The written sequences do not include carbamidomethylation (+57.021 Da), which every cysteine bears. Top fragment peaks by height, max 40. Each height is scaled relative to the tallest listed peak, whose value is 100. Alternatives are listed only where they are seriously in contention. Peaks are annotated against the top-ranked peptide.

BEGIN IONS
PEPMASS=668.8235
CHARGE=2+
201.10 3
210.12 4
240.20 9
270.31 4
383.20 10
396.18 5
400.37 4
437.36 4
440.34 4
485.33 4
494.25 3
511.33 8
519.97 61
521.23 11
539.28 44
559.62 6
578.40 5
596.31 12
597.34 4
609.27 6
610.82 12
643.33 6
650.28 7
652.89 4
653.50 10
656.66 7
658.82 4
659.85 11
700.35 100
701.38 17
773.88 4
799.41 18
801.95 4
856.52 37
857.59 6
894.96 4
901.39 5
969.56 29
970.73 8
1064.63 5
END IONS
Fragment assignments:
* 643.33 = y5
* 700.35 = y6
* 799.41 = y7
* 400.37 = y7++
* 856.52 = y8
* 969.56 = y9
* 485.33 = y9++
* 201.10 = b2
* 519.97 = y10-H3PO4++
* 383.20 = b4-H3PO4
* 440.34 = b5-H3PO4
* 521.23 = b5-NH3
* 539.28 = b6-H3PO4
* 596.31 = b7-H3PO4
* 653.50 = b8-H3PO4
* 1064.63 = b11-H3PO4
* 609.27 = a6
* 659.85 = parent-H2O++
* 597.34 = b7-H3PO4 M+1
* 701.38 = y6 M+1
* 857.59 = y8 M+1
* 970.73 = y9 M+1
Proposed peptides:
1) SLS[Phospho]LGVGGPWQR | possible
2) S[Phospho]LSLGVGGPWQR | possible

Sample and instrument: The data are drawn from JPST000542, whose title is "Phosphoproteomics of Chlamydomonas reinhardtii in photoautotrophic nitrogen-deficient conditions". The sample: organism: Chlamydomonas reinhardtii; material: cells; genotype: wild type; medium: photoautotrophic, nitrogen-deficient, air with 5% CO2. Protease: trypsin. Acquired on LTQ Orbitrap. Fragment tolerance: 0.5 m/z.